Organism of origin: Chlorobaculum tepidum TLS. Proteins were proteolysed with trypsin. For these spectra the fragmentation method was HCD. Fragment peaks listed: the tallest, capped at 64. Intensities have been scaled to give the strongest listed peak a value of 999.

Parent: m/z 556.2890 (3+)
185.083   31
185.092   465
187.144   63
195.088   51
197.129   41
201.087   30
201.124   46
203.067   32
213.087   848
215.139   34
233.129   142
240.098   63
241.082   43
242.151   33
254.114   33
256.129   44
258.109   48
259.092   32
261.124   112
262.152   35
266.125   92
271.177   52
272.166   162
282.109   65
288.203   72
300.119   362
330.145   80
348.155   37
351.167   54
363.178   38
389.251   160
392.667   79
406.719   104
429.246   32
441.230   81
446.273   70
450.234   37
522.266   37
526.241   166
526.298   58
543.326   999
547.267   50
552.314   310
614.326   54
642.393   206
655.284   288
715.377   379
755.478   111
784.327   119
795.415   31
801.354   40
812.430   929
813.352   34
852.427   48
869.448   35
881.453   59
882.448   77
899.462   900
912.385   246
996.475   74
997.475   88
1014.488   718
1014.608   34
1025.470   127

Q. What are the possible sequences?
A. HGAPYEEQLVPGTIR (prob. 99%)

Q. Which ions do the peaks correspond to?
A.
* 543.326 = y5
* 655.284 = b6
* 912.385 = b8
* 642.393 = y6
* 526.241 = b5
* 272.166 = y5^2
* 389.251 = y3
* 1025.470 = b9
* 784.327 = b7
* 755.478 = y7
* 266.125 = b3
* 997.475 = a9
* 392.667 = b7^2
* 288.203 = y2
* 446.273 = y4
* 526.298 = y5-NH3
* 271.177 = y2-NH3
* 195.088 = b2
* 256.129 = int(PGT)
* 363.178 = b4
* 429.246 = y4-NH3

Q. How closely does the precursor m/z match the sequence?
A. The theoretical value, m/z 556.2898, yields a relative error of -1.4 ppm.

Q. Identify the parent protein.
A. DNA polymerase III subunit alpha (dnaE, Q8KE50), residues 180 to 194.

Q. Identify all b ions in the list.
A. b2, b3, b4, b5, b6, b7, b8 and b9.

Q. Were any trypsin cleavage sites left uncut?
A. The peptide contains none.